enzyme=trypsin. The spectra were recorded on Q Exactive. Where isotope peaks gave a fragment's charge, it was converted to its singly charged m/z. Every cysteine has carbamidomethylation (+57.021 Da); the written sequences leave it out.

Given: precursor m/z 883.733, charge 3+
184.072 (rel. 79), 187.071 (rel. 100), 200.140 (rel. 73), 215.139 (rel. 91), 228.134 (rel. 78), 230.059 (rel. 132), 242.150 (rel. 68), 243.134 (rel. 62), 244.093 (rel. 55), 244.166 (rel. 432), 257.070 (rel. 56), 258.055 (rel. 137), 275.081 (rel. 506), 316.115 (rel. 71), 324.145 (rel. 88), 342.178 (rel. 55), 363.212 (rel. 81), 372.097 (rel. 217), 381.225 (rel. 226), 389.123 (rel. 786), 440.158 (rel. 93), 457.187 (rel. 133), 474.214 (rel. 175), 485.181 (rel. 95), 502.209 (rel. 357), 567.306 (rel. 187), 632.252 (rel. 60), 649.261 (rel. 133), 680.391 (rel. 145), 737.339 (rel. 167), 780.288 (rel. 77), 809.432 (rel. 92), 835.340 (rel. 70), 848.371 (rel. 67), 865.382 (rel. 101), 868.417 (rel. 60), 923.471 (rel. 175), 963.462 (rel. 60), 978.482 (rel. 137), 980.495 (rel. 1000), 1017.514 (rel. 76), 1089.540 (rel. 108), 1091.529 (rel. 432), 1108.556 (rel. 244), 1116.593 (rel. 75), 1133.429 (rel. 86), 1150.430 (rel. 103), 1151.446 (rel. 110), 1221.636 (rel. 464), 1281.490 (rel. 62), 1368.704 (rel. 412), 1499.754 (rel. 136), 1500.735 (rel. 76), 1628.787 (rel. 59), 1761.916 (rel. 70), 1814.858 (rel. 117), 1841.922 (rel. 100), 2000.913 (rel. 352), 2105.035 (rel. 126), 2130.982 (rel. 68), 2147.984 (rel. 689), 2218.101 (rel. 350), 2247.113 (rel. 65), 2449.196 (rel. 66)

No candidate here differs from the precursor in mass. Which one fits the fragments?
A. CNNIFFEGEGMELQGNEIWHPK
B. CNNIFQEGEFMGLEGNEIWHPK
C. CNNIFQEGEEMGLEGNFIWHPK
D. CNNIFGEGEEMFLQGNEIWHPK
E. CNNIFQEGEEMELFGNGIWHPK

The answer is CNNIFGEGEEMFLQGNEIWHPK, option D. b and y ions matched: 14 for A, 12 for B, 9 for C, 20 for D and 9 for E.

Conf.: very high
Fragment annotation:
187.071: internal GE
200.140: internal NI-CO
215.139: internal EI-CO
228.134: internal NI
242.150: internal LQ
243.134: internal EI
244.093: internal NE
244.166: y2
257.070: b2-H2O
258.055: b2-NH3
275.081: b2
316.115: internal EGE
324.145: internal WH
342.178: internal NNI
363.212: y3-H2O
372.097: b3-NH3
381.225: y3
389.123: b3
474.214: a4
485.181: b4-NH3
502.209: b4
567.306: y4
632.252: b5-NH3
680.391: y5
809.432: y6
835.340: b7
923.471: y7
963.462: y8-NH3
980.495: y8
1091.529: y9-NH3
1108.556: y9
1133.429: b10-NH3
1221.636: y10
1281.490: b11
1368.704: y11
1499.754: y12
1628.787: y13
1814.858: y15
2000.913: y17
2130.982: y18-NH3
2147.984: y18